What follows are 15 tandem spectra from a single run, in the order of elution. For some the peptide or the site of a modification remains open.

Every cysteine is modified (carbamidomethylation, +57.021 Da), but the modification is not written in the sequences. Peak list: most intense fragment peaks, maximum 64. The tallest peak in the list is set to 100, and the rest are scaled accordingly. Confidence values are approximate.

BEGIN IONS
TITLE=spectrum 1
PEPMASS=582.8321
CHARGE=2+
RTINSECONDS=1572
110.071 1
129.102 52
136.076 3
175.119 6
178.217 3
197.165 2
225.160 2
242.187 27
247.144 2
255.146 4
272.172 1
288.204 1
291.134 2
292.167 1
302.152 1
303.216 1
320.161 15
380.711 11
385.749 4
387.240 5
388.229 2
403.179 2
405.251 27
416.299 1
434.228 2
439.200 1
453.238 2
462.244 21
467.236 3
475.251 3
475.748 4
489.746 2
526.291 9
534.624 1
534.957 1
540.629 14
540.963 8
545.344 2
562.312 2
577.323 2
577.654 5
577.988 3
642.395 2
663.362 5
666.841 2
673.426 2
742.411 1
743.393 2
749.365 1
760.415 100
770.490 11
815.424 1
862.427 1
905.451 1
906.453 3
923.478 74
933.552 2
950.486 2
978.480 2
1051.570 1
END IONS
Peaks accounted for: y(1) +R (175.119), y(2) +K (303.216), y(4) +CV (562.312), y(5) +T (663.362), y(6) +P (760.415), y(6)^2 (380.711), y(7) +Y (923.478), y(7)^2 (462.244), y(8) +K (1051.570), y(8)^2 (526.291), b(2) +LK (242.187), b(3) +Y (405.251), y(6)-H2O (742.411), y(6)-NH3 (743.393), y(7)-NH3 (906.453), y(7)-H2O^2 (453.238), b(2)-NH3 (225.160), b(3)-H2O (387.240), KY internal (292.167), imm(Y) (136.076)
First choice: LKYPTCVKR
Probability correct: 0.99
Calculated mass: 1163.6485 Da; Intensity explained: 64%; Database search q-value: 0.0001

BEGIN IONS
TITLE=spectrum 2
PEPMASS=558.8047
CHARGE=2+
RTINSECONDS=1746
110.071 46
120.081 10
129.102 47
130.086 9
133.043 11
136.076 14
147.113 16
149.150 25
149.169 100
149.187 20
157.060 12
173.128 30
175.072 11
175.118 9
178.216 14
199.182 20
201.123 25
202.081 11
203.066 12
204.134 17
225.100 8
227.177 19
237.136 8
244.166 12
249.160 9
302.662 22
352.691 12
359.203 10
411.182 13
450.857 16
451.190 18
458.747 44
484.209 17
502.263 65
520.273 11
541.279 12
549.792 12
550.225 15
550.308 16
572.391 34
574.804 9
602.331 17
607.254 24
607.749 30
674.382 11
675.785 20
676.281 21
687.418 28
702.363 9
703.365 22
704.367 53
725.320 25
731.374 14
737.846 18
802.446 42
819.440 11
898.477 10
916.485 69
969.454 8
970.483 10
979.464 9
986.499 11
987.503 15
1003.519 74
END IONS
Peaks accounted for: y(1) +K (147.113), y(2) +G (204.134), y(5) +LRV (572.391), y(6) +D (687.418), y(7) +D (802.446), y(8) +N (916.485), y(8)^2 (458.747), y(9) +S (1003.519), y(9)^2 (502.263), b(2) +LS (201.123), b(9) (970.483), y(1)-H2O (129.102), y(1)-NH3 (130.086), y(8)-H2O (898.477), y(9)-NH3 (986.499), a(2) (173.128), prec-H2O^2 (549.792)
First choice: LSNDDLRVGK
Probability correct: 0.99
Calculated mass: 1115.5935 Da; Intensity explained: 39%; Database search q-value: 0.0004

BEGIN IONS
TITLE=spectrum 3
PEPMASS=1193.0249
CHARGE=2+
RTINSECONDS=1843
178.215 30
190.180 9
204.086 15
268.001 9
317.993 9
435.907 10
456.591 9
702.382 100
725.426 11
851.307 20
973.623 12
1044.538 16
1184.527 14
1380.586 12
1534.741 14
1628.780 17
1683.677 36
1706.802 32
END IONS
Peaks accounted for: y(6) (702.382), y(9) +VQD (1044.538), y(15) (1534.741), y(17) +GD (1706.802), b(8) (851.307), b(17) (1683.677), prec-NH3^2 (1184.527)
First choice: GMDSCKGDSGGAFAVQDPNDKTK
Probability correct: 0.60
Close rivals: other (0.40)

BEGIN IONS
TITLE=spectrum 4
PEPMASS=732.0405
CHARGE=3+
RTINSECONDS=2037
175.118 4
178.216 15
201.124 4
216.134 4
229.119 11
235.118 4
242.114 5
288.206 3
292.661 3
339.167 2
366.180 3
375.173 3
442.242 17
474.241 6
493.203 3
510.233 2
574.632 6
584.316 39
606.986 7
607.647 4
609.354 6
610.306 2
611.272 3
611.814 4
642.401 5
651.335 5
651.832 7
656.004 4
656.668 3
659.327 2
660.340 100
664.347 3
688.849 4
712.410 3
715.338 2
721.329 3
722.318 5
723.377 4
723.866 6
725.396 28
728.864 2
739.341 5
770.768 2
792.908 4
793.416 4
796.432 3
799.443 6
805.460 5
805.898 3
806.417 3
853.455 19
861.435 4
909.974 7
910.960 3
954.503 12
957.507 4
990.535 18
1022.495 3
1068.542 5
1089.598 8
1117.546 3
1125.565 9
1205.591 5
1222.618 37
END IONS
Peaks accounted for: y(1) +R (175.118), y(6) (584.316), y(6)^2 (292.661), y(7) +K (712.410), y(8) +S (799.443), y(10) +SA (957.507), y(11) +C (1117.546), y(13)^2 +PL (664.347), y(14)^2 +E (728.864), y(15)^2 +K (792.908), y(16)^2 +H (861.435), y(17)^2 +P (909.974), y(18)^3 +F (656.004), b(2) +VE (229.119), b(5) +FPH (610.306), b(14)^2 (805.898), y(9)-NH3 (853.455), b(8)-NH3^2 (474.241), a(2) (201.124), y(15)^2 isotope (793.416)
First choice: VEFPHKEPLCSASKPGAPSR
Probability correct: 0.99
Calculated mass: 2193.1001 Da; Intensity explained: 26%; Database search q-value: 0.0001

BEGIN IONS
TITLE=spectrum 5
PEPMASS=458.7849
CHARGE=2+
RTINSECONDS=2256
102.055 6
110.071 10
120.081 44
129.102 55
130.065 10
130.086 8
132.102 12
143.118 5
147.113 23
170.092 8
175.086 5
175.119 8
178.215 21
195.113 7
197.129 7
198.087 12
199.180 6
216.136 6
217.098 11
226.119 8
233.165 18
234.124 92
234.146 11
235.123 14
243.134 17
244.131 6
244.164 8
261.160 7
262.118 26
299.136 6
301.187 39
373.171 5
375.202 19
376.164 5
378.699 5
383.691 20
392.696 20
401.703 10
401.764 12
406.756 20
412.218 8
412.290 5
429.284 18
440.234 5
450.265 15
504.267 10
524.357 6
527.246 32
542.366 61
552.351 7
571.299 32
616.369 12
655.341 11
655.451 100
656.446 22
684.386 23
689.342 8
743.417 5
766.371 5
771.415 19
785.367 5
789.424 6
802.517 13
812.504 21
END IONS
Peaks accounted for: y(1) +K (147.113), y(2) +P (244.164), y(3) +G (301.187), y(4) +K (429.284), y(5) +I (542.366), y(6) +I (655.451), y(7) +F (802.517), y(7)^2 (401.764), b(2) +NF (262.118), b(3) +I (375.202), y(1)-H2O (129.102), y(1)-NH3 (130.086), a(2) (234.124), FI-CO internal (233.165), FI internal (261.160), IIKG internal (412.290), imm(F) (120.081)
First choice: NFIIKGPK
Probability correct: 0.99
Calculated mass: 915.5542 Da; Intensity explained: 51%; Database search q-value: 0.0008

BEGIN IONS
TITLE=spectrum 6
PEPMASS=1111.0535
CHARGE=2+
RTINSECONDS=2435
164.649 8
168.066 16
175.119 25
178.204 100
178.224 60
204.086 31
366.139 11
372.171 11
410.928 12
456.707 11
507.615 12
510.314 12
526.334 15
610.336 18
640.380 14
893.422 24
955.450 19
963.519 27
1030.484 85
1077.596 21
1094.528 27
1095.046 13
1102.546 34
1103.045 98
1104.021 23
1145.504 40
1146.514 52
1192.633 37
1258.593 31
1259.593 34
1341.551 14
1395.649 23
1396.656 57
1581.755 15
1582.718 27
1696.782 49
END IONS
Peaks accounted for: y(1) +R (175.119), y(7) (893.422), y(8) +H (1030.484), y(9) +D (1145.504), y(10) +I (1258.593), y(11) +H (1395.649), y(12) +W (1581.755), b(5) (526.334), b(6) +N (640.380), b(8) +WH (963.519), prec-NH3^2 (1102.546), y(9) isotope (1146.514), y(10) isotope (1259.593)
First choice: KALNVNWHIDHNNAYQQR
Probability correct: 0.90
Calculated mass: 2220.0937 Da; Intensity explained: 38%; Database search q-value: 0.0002

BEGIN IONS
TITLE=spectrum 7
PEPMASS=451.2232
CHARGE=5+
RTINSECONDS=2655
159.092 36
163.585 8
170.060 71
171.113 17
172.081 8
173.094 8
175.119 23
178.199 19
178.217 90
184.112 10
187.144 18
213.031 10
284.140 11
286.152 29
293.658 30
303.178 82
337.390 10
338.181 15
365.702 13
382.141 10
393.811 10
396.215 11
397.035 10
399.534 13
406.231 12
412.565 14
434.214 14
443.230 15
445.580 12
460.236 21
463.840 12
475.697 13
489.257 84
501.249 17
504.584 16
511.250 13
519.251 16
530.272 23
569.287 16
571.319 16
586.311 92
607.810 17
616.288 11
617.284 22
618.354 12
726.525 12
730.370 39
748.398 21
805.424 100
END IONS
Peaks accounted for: y(1) +R (175.119), y(2) +Q (303.178), y(3) +W (489.257), y(4) +P (586.311), y(4)^2 (293.658), b(4) (530.272), b(6)^2 +LS (365.702), b(11)^3 (460.236), y(2)-NH3 (286.152), y(4)-NH3 (569.287), HLS internal (338.181), imm(W) (159.092)
First choice: KYTHLSCNKVFCQPWQR
Probability correct: 0.90
Calculated mass: 2251.0779 Da; Intensity explained: 39%; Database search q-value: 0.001

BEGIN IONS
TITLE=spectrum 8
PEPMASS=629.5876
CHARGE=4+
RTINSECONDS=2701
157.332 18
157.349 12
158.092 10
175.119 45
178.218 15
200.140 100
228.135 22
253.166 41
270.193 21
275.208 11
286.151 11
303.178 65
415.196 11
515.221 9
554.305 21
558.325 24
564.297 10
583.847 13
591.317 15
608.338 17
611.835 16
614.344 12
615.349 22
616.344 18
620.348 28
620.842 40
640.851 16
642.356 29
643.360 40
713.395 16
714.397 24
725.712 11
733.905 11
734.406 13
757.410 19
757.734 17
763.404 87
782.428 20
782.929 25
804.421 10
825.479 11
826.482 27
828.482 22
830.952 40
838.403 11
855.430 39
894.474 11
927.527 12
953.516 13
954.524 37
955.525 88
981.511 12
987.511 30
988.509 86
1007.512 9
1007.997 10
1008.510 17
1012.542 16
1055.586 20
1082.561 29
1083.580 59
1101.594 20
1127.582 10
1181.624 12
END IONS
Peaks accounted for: y(2) +KK (275.208), y(5) +PGE (558.325), y(7) +QA (757.410), y(8) +H (894.474), y(9) +S (981.511), y(10) +T (1082.561), y(11) +V (1181.624), y(11)^2 (591.317), y(12)^2 +V (640.851), y(14)^2 +SV (733.905), y(15)^2 +P (782.428), y(16)^2 +P (830.952), y(16)^3 (554.305), y(20)^3 (725.712), y(21)^3 +L (763.404), b(2) +NI (228.135), b(7) (855.430), b(7)-NH3 (838.403), a(2) (200.140), DRQD internal (515.221), y(14)^2 isotope (734.406), y(15)^2 isotope (782.929)
First choice: NILDRQDPPSVVVTSHQAPGEKK
Probability correct: 0.99
Calculated mass: 2514.3190 Da; Intensity explained: 35%; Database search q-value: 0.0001
Probably co-isolated: LRCLAPLEGAR, 2+, precursor 628.35. Ions: y(1) (175.119), b(2) (270.193), y(3) (303.178), b(5) (614.344), y(6) (642.356), y(7) (713.395), y(8) (826.482)

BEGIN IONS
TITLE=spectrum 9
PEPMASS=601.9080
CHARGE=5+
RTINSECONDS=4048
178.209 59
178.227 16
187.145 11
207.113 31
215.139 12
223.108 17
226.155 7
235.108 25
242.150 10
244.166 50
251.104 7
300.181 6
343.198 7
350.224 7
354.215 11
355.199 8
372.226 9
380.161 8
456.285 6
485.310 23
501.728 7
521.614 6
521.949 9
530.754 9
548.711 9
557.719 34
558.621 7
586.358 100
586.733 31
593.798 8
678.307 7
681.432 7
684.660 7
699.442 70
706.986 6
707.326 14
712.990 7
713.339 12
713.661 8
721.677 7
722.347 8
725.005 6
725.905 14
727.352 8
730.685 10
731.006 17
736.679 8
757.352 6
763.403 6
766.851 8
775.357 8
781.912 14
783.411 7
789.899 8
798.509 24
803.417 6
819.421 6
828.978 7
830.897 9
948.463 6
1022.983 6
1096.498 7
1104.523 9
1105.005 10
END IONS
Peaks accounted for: y(2) +PK (244.166), y(3) +Q (372.226), y(4) +I (485.310), y(5) +T (586.358), y(6) +L (699.442), y(6)^2 (350.224), y(7) +V (798.509), b(2) +FS (235.108), b(9)^2 (501.728), b(14)^2 (766.851), b(15)^2 +K (830.897), b(19)^3 (712.990), b(20)^2 +A (1104.523), b(20)^3 (736.679), y(2)-H2O (226.155), y(3)-H2O (354.215), y(3)-NH3 (355.199), y(6)-H2O (681.432), b(3)-H2O (380.161), a(2) (207.113), LT-CO internal (187.145), LT internal (215.139), SY-CO internal (223.108), IQ internal (242.150), SY internal (251.104), TIQ internal (343.198), LTIQ internal (456.285)
First choice: FSYSSGHVHLSSENKFQNSAVLTIQPK
Probability correct: 0.90
Calculated mass: 3004.5043 Da; Intensity explained: 55%; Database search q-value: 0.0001

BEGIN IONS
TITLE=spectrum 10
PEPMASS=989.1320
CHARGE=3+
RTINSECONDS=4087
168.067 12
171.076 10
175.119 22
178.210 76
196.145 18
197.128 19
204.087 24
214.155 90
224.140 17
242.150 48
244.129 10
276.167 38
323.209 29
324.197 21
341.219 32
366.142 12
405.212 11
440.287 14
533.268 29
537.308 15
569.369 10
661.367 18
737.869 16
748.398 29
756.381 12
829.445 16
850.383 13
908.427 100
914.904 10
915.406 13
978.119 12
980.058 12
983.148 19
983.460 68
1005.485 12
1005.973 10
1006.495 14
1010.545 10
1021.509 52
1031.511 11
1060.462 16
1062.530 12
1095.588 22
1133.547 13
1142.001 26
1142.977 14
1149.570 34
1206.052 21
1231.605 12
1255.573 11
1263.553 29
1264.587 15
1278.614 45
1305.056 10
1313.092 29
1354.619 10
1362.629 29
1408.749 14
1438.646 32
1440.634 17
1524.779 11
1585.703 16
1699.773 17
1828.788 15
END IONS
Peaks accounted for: y(1) +R (175.119), y(2) +T (276.167), y(3) +E (405.212), y(4) +Q (533.268), y(5) +K (661.367), y(6) +S (748.398), y(7) +C (908.427), y(8) +I (1021.509), y(9) +Q (1149.570), y(10) +E (1278.614), y(11) +C (1438.646), y(12) +F (1585.703), y(13) +N (1699.773), y(13)^2 (850.383), y(14) +E (1828.788), y(14)^2 (914.904), y(16)^2 +YQ (1060.462), y(17)^2 +Y (1142.001), y(18)^2 +K (1206.052), y(19)^2 +D (1263.553), y(20)^2 +V (1313.092), y(21)^2 +V (1362.629), b(2) +QI (242.150), b(3) +V (341.219), b(4) +V (440.287), b(2)-H2O (224.140), b(3)-H2O (323.209), b(3)-NH3 (324.197), b(5)-H2O (537.308), b(7)-NH3 (829.445), a(2) (214.155), prec-NH3^3 (983.460), DK internal (244.129), y(14)^2 isotope (915.406)
First choice: QIVVDKYYQENFCEQICSKQETR
Probability correct: 0.99
Calculated mass: 2964.3746 Da; Intensity explained: 68%; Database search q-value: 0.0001

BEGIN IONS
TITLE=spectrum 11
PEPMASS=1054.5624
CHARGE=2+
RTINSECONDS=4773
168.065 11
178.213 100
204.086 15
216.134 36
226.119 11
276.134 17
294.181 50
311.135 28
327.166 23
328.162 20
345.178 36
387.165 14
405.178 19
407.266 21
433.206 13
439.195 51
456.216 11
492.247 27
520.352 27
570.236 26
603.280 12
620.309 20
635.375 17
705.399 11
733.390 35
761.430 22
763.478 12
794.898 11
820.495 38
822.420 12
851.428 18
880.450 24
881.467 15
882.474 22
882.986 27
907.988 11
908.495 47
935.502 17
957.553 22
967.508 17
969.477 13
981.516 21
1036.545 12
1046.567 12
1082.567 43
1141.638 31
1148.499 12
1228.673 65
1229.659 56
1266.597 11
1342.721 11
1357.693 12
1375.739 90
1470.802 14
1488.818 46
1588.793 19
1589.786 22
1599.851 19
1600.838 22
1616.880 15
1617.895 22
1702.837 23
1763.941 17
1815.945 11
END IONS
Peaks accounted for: y(2) +FK (294.181), y(3) +L (407.266), y(4) +L (520.352), y(5) +D (635.375), y(6) +K (763.478), y(7) +G (820.495), y(8) +H (957.553), y(10) +SP (1141.638), y(11) +S (1228.673), y(12) +F (1375.739), y(13) +L (1488.818), y(14) +Q (1616.880), y(15) +F (1763.941), y(15)^2 (882.474), b(2) +SK (216.134), b(3) +E (345.178), b(4) +F (492.247), b(5) +Q (620.309), b(6) +L (733.390), b(7) +F (880.450), b(14) (1588.793), b(14)^2 (794.898), b(15)^2 +L (851.428), b(16)^2 +L (907.988), b(17)^2 +F (981.516), y(13)-H2O (1470.802), y(14)-NH3 (1599.851), b(3)-H2O (327.166), b(5)-NH3 (603.280), FQ internal (276.134), EFQ-H2O internal (387.165), EFQ internal (405.178), b(14) isotope (1589.786), y(14) isotope (1617.895)
First choice: SKEFQLFSSPHGKDLLFK
Probability correct: 0.99
Calculated mass: 2107.1102 Da; Intensity explained: 56%; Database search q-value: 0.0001

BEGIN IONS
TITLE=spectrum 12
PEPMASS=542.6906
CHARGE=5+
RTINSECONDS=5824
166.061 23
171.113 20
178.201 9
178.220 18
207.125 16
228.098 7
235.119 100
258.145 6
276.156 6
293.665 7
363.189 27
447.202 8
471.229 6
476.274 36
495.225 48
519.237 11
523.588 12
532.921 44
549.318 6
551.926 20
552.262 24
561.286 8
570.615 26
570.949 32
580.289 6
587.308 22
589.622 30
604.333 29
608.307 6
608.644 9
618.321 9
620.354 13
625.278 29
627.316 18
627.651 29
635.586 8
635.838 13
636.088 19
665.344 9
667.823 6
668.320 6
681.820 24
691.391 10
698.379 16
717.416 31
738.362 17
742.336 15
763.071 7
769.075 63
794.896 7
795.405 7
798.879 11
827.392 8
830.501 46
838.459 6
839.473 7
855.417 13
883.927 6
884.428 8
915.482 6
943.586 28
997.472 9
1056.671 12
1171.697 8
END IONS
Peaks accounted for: y(2) +EK (276.156), y(3) +S (363.189), y(4) +L (476.274), y(5) +Q (604.333), y(6) +L (717.416), y(7) +L (830.501), y(8) +L (943.586), y(9) +L (1056.671), y(10) +D (1171.697), y(18)^3 (698.379), y(20)^3 +PD (769.075), b(2) +AV (171.113), b(15)^2 (827.392), b(15)^3 (551.926), b(16)^2 +L (883.927), b(16)^3 (589.622), b(17)^3 +L (627.316), y(2)-H2O (258.145), y(5)-NH3 (587.308), y(5)-H2O^2 (293.665), PHPD internal (447.202), b(15)^3 isotope (552.262), b(17)^3 isotope (627.651), b(16)^2 isotope (884.428)
First choice: AVPHPDSRPDTIDHDLLLLQLSEK
Probability correct: 0.99
Calculated mass: 2708.4133 Da; Intensity explained: 44%; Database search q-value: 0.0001

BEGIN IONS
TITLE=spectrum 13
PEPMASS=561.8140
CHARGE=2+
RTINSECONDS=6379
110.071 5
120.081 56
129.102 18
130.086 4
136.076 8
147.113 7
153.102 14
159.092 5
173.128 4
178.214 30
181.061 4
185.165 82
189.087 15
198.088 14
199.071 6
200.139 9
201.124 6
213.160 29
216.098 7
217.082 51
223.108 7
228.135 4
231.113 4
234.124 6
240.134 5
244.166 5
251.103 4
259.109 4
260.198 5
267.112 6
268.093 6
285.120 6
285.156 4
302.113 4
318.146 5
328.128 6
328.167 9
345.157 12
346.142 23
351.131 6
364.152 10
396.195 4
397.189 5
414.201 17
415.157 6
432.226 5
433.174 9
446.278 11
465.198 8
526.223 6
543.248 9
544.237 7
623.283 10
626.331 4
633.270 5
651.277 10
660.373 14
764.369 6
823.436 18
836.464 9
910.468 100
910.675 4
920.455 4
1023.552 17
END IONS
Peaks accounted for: y(1) +K (147.113), y(2) +I (260.198), y(3) +W (446.278), y(5) +VD (660.373), y(6) +Y (823.436), y(7) +S (910.468), y(8) +L (1023.552), b(2) +VL (213.160), y(1)-H2O (129.102), y(1)-NH3 (130.086), a(2) (185.165), SYVD internal (465.198), imm(Y) (136.076), imm(W) (159.092)
First choice: VLSYVDWIK
Probability correct: 0.99
Calculated mass: 1121.6121 Da; Intensity explained: 41%; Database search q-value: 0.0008

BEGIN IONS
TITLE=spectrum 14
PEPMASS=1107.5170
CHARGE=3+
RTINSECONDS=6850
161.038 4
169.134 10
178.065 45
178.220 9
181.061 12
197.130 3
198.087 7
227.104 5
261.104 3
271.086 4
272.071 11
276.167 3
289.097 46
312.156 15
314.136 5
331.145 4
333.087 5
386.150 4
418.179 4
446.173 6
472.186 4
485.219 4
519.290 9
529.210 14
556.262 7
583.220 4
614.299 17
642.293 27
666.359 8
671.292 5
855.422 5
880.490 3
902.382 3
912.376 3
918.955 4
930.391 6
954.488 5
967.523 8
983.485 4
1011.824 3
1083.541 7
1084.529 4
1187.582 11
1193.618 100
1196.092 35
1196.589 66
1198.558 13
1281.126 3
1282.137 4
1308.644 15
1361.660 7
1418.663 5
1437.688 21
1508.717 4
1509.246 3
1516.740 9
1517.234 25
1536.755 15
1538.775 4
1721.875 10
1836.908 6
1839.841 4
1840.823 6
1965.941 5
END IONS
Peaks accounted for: y(2) +TR (276.167), y(5) +GSV (519.290), y(6) +F (666.359), y(8) +TL (880.490), y(9) +S (967.523), y(11) +PE (1193.618), y(12) +D (1308.644), y(13) +E (1437.688), y(14) +V (1536.755), y(16) +GK (1721.875), y(22)^2 (1196.092), y(26)^2 (1418.663), y(28)^2 +PV (1516.740), b(2) +CQ (289.097), b(3) +P (386.150), b(4) +V (485.219), b(8) (930.391), y(22)-NH3^2 (1187.582), b(2)-H2O (271.086), b(2)-NH3 (272.071), b(5)-NH3 (583.220), b(8)-H2O (912.376), a(2) (261.104), a(8) (902.382), PV-CO internal (169.134), PV internal (197.130), PE internal (227.104), PVD internal (312.156), PES internal (314.136), CGI internal (331.145), DCG internal (333.087), DCGI internal (446.173), PVDC internal (472.186), PVDCG internal (529.210), PESIE internal (556.262), PVDCGI internal (642.293), y(22)^2 isotope (1196.589), y(28)^2 isotope (1517.234)
First choice: CQPVDCGIPESIENGKVEDPESTLFGSVTR
Probability correct: 0.99
Calculated mass: 3319.5337 Da; Intensity explained: 73%; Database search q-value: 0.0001

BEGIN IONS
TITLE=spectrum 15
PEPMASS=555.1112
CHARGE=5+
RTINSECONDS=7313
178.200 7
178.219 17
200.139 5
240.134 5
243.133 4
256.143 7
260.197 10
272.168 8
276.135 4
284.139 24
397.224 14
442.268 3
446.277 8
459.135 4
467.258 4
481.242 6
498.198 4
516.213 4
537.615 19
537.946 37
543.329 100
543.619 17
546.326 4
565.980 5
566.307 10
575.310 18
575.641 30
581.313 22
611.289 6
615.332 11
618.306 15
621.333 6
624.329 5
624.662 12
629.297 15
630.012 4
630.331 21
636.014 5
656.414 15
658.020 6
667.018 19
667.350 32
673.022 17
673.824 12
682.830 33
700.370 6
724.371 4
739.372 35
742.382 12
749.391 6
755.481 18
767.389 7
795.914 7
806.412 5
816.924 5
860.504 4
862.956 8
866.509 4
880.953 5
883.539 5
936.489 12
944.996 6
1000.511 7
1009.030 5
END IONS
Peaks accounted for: y(2) +LK (260.197), y(3) +W (446.277), y(4) +P (543.329), y(4)^2 (272.168), y(5) +L (656.414), y(6) +V (755.481), y(7) +Q (883.539), b(10)^2 (566.307), b(14)^3 (543.619), b(15)^3 +L (581.313), b(16)^2 +F (944.996), b(16)^3 (630.331), b(17)^2 +Q (1009.030), b(17)^3 (673.022), y(7)-NH3 (866.509), b(2)-NH3 (240.134), b(4)-NH3 (467.258), b(13)-NH3^2 (749.391), b(14)-NH3^2 (806.412), b(15)-NH3^2 (862.956), b(16)-NH3^2 (936.489), b(17)-NH3^2 (1000.511), LPW internal (397.224)
First choice: QKQVPAHARDFHVNLFQVLPWLK
Probability correct: 0.90
Calculated mass: 2770.5184 Da; Intensity explained: 41%; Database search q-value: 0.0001

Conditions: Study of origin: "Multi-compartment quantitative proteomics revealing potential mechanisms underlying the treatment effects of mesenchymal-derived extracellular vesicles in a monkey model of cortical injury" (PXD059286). This one is from Macaca mulatta. Sample conditions: material: depleted plasma; health: cortical injury of primary motor cortex; time: 14 days after injury (before second infusion). Digestion: trypsin. Fragmentation: HCD; instrument: Orbitrap Fusion Lumos.